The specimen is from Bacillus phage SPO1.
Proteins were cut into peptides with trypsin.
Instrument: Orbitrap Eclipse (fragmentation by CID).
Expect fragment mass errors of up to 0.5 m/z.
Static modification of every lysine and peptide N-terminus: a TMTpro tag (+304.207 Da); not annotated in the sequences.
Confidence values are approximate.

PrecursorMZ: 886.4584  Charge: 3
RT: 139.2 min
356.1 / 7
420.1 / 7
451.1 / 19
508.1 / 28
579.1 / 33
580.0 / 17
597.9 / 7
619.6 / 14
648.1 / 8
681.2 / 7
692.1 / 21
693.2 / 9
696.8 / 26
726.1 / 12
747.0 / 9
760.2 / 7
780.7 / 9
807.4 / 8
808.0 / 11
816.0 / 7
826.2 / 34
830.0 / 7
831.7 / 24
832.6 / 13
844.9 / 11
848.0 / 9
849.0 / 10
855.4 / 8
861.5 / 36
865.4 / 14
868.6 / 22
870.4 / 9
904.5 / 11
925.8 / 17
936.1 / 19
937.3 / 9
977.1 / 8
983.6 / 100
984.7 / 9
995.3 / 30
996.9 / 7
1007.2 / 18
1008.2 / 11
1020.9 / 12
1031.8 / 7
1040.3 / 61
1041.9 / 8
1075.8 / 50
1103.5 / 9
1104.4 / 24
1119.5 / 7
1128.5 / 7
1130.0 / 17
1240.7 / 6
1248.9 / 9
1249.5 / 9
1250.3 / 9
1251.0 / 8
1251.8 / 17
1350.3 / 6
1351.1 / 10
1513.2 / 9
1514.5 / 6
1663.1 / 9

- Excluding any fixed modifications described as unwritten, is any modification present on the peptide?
  Modifications to report: none.

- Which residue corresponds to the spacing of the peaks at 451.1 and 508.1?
  The distance between the peaks is 57.0, which fits the residue mass of glycine (G), 57.0.

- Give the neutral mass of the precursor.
  It is 2656.353 Da, since (m/z − 1.00728) × 3 gives that value.

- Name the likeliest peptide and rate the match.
  DVEVTFPEEYHAEDLAGK (confidence 0.99)

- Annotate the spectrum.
  983.6	b14++
1040.3	b15++
1075.8	b16++
861.5	b12++
826.2	b11++
579.1	y3
995.3	b6
508.1	y2
831.7	y12++
1104.4	b17++
692.1	y4
451.1	y1
1007.2	y7
925.8	b13++
580.0	y3 iso1
1008.2	y7 iso1
693.2	y4 iso1
648.1	b3
807.4	y5
420.1	b1
1119.5	y17++
1350.3	b9

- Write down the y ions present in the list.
  y1, y2, y3, y4, y5, y7, y12 and y17.

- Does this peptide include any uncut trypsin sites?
  None.

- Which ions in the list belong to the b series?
  b1, b3, b6, b9, b11, b12, b13, b14, b15, b16 and b17.